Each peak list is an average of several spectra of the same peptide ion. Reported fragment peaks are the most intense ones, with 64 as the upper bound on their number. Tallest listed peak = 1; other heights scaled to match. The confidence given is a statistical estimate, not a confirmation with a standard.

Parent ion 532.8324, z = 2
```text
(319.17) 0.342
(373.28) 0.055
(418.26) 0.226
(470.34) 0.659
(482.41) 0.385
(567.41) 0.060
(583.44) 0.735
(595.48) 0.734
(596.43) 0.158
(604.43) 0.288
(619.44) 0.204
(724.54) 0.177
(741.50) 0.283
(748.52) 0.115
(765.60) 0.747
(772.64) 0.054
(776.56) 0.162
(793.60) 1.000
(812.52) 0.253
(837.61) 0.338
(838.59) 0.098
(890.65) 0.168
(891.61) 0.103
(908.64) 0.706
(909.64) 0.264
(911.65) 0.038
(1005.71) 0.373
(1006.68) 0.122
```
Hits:
1. RALEIPLPR, 99%
Modified residues: none; Chemical formula: C48H85N15O12; Theoretical neutral mass: 1063.6502 Da; Bonds covered: 7 of 8; Protein match: Alpha-terpineol synthase, chloroplastic (TPS26, A0A1D6LTV0); Location: 268-276; Order not shown by the fragments: P6-L7
Annotation: 470.34 = b4, 482.41 = y4, 583.44 = b5, 595.48 = y5, 596.43 = y5 13C, 724.54 = y6, 776.56 = b7-NH3, 793.60 = b7, 837.61 = y7, 838.59 = y7 13C, 890.65 = b8, 908.64 = y8, 909.64 = y8 13C

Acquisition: The sample is from Zea mays. How were the ions fragmented? By HCD. MS2 resolution: low (0.5 m/z tolerance).